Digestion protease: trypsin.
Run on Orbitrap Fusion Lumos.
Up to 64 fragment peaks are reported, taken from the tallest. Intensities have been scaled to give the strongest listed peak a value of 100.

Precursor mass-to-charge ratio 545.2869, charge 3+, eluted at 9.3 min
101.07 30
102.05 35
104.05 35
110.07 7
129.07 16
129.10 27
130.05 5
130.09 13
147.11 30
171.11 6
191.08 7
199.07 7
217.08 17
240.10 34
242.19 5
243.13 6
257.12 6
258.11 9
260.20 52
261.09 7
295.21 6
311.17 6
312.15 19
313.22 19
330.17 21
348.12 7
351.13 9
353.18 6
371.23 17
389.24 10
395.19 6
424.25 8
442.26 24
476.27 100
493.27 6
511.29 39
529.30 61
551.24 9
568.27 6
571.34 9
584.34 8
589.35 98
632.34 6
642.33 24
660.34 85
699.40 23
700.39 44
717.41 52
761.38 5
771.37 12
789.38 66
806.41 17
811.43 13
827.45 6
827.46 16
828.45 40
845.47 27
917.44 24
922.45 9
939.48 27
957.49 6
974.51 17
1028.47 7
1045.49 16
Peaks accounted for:
101.07	imm Q
102.05	imm E
104.05	imm M
129.10	y1-H2O
130.09	y1-NH3
147.11	y1
199.07	int. ES-H2O
217.08	int. ES
240.10	int. EQ-H2O
242.19	y2-H2O
243.13	int. IE
257.12	int. QQ
258.11	int. EQ
260.20	y2
261.09	int. ME
295.21	b3-H2O
312.15	int. IES-H2O
313.22	b3
330.17	int. IES
348.12	int. ESM
371.23	y3-H2O
389.24	y3
395.19	b7++
424.25	b4-H2O
442.26	b4
476.27	y4
511.29	b5-H2O
529.30	b5
589.35	y5
632.34	a6
642.33	b6-H2O
660.34	b6
699.40	y6-H2O
700.39	y6-NH3
717.41	y6
771.37	b7-H2O
789.38	b7
827.46	y7-H2O
828.45	y7-NH3
845.47	y7
917.44	b8
957.49	y8-NH3
974.51	y8
1028.47	b9-NH3
1045.49	b9
Candidate peptides: {"KAIESMEQQLSELK": "99%"}
Mods: none
Calculated monoisotopic mass: 1632.8393 Da
Precursor error: -0.2 ppm
Explained intensity: 87%
Bond coverage: 11 of 13